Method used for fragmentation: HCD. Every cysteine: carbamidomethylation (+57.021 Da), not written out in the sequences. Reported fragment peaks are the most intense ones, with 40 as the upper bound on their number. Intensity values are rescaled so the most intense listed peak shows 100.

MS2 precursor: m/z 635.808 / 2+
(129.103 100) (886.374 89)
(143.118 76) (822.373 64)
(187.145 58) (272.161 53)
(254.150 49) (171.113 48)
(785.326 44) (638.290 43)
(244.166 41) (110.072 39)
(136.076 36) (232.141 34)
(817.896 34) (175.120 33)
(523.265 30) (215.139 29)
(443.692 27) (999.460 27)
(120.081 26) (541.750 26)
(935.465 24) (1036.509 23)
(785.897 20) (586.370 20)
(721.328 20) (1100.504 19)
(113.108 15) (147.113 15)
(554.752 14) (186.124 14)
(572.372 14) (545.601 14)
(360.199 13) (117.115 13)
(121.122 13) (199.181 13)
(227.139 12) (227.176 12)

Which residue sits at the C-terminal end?
Arginine (R).

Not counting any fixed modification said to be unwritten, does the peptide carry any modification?
Yes. Modification entry: oxidation on M6.

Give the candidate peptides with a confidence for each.
GITLTM[Oxidation]DYQGR
Certainty: 99%

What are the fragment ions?
136.08 Y immonium, 143.12 a2, 171.11 b2, 175.12 y1, 187.15 int IT-CO, 215.14 int IT, 232.14 y2, 244.17 a3, 254.15 b3-H2O, 272.16 b3, 360.20 y3, 443.69 y7²⁺, 523.27 y4, 541.75 y9-H2O²⁺, 638.29 y5, 721.33 y6-CH4SO, 785.33 y6, 822.37 y7-CH4SO, 886.37 y7, 935.47 y8-CH4SO, 999.46 y8, 1036.51 y9-CH4SO, 1100.50 y9

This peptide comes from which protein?
Heterogeneous nuclear ribonucleoprotein H3 (HNRNPH3, P31942), residues 45 to 55.

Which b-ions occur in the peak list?
b2 and b3.